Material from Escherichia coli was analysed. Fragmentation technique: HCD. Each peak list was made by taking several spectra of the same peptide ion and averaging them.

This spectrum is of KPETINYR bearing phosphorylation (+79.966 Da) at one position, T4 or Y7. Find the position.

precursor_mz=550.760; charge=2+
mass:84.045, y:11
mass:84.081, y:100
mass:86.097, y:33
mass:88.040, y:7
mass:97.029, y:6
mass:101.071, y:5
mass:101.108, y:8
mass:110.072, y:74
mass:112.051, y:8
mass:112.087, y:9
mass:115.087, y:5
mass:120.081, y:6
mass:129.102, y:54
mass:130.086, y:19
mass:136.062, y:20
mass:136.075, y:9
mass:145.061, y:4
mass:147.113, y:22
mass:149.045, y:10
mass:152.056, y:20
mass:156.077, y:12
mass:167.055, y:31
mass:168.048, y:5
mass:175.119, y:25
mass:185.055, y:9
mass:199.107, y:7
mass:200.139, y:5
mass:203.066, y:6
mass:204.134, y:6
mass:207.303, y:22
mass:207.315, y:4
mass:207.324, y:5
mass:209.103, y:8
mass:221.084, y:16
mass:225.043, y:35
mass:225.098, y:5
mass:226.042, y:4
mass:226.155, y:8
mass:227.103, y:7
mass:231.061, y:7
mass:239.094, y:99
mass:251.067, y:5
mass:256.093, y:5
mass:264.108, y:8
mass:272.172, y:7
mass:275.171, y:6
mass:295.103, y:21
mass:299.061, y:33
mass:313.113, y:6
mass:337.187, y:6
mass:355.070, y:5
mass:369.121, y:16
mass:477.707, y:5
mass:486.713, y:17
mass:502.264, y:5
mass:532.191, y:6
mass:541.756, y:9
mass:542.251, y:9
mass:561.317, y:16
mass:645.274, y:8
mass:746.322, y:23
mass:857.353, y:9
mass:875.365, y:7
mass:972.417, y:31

Site assignment: Y7 (KPETINY(+79.97)R). The ion evidence from y3 at 532.191 and y4 at 645.274 matches a modified Y7 and not a modification on T4.

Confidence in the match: 0.99
Ions assigned:
ion	m/z
imm E-H2O	84.045
imm K-NH3	84.081
imm L/I	86.097
a1	101.108
imm R-NH3	112.087
imm Y	136.075
y1	175.119
b2	226.155
b3-H2O	337.187
y7-H2O++	477.707
y7++	486.713
y3	532.191
prec-H2O++	541.756
prec-NH3++	542.251
y4	645.274
y5	746.322
y6-H2O	857.353
y6	875.365
y7	972.417